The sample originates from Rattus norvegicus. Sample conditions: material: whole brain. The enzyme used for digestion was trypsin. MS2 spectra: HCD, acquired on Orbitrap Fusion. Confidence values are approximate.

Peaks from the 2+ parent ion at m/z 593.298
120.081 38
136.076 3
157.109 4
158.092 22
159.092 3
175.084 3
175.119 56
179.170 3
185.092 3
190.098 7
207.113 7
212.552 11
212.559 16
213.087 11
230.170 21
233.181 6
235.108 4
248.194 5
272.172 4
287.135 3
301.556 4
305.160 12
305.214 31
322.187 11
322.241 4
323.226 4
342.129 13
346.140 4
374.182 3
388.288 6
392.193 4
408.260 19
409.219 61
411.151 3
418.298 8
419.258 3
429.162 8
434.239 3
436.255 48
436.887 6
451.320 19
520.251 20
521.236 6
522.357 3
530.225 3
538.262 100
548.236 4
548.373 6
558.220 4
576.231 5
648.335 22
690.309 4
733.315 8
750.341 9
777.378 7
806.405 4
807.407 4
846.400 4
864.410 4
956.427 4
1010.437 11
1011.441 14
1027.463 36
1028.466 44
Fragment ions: 175.119 y1 | 322.187 y2 | 409.219 y3 | 538.262 y4 | 750.341 y6 | 436.255 b1 | 648.335 b3 | 777.378 b4 | 864.410 b5 | 157.109 y1-H2O | 158.092 y1-NH3 | 305.160 y2-NH3 | 392.193 y3-NH3 | 520.251 y4-H2O | 521.236 y4-NH3 | 733.315 y6-NH3 | 846.400 b5-H2O | 408.260 a1 | 185.092 int(PD-CO) | 207.113 int(SF-CO) | 213.087 int(PD) | 235.108 int(SF) | 342.129 int(PDE) | 429.162 int(PDES) | 576.231 int(PDESF) | 120.081 imm. F | 305.214 cleaved tag
Peptide: [+304.2071]-MPDESFR - 99%
Formula: C45[13C]7H81N11[15N]2O16S
Share of listed intensity explained: 65%
Cleavages seen: 5 of 6
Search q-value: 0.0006
Organism: Rattus norvegicus
Residues the ladder does not order: P2-D3